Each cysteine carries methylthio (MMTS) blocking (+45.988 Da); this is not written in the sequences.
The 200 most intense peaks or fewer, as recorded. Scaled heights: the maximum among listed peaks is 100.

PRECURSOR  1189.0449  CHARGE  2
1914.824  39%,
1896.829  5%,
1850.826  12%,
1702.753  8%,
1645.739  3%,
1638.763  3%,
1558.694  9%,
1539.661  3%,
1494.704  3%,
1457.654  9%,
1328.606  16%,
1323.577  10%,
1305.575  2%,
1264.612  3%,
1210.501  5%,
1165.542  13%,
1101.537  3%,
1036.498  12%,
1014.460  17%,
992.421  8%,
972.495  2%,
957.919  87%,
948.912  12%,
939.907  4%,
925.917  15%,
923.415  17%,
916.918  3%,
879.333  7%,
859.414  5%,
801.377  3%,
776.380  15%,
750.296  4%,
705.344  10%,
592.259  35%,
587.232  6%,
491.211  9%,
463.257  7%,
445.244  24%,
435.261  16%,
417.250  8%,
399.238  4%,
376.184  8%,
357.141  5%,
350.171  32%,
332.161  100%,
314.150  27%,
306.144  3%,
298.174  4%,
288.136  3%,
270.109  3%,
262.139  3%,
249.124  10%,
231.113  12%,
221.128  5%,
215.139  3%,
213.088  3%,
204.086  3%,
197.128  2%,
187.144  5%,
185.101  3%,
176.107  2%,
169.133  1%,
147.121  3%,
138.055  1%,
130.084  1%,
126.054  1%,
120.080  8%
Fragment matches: 262.139 [y2 +DK], 376.184 [y3 +N], 491.211 [y4 +D], 592.259 [y5 +T], 705.344 [y6 +I], 776.380 [y7 +A], 923.415 [y8 +M[Oxidation]], 1036.498 [y9 +I], 1165.542 [y10 +E], 1328.606 [y11 +Y], 1457.654 [y12 +E], 1558.694 [y13 +T], 1645.739 [y14 +S], 1702.753 [y15 +G], 1914.824 [y17 +PD], 957.919 [y17 2+], 1014.460 [y18 2+ +L], 249.124 [b2 +FT], 350.171 [b3 +T], 463.257 [b4 +L], 859.414 [y8-CH4SO], 972.495 [y9-CH4SO], 1101.537 [y10-CH4SO], 1264.612 [y11-CH4SO], 1494.704 [y13-CH4SO], 1850.826 [y17-CH4SO], 1896.829 [y17-H2O], 925.917 [y17-CH4SO 2+], 948.912 [y17-H2O 2+], 231.113 [b2-H2O], 332.161 [b3-H2O], 445.244 [b4-H2O], 801.377 [b8-H2O], 1323.577 [b12-H2O], 221.128 [a2], 435.261 [a4], 187.144 [int TL-CO], 197.128 [int TL-H2O], 213.088 [int PD], 215.139 [int TL], 270.109 [int PDG], 357.141 [int PDGS], 587.232 [int PDGSTE], 120.080 [imm. F]
First choice: FTTLPDGSTEYEIM[Oxidation]AITDNDK [99%]
Monoisotopic mass: 2376.0679 Da | Error: +3.1 ppm | Bond coverage: 17 of 20 | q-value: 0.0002 | Organism: Heligmosomoides polygyrus | Precursor neutral mass: 2376.075 Da | Order taken from the database: F1-T2, P5-D6, D20-K21

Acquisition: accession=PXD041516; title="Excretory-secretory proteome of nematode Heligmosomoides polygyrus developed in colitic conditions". Sample origin: Heligmosomoides polygyrus bakeri. Recorded for this sample: material: excretory-secretory products; time: L4 stage (6 days post infection). Protease: trypsin. Spectra from LTQ Orbitrap Elite.